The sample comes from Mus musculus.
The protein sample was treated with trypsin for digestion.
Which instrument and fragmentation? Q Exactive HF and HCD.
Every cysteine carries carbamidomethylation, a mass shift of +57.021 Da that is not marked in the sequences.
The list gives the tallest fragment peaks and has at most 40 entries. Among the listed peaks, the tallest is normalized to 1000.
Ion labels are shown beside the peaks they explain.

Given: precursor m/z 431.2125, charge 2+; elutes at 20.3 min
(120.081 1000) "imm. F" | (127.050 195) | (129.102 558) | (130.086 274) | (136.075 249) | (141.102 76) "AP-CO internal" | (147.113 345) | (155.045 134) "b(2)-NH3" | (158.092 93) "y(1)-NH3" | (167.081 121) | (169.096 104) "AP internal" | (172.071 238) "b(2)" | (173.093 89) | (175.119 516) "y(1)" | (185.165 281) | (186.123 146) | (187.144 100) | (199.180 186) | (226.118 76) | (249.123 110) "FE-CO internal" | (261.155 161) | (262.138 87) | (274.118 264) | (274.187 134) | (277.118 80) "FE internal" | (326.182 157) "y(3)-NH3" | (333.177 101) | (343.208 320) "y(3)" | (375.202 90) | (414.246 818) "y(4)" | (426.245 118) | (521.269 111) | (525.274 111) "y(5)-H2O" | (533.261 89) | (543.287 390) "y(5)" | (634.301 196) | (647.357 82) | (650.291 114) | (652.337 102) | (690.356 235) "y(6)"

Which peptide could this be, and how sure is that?
GNFEAPAR, probability 99%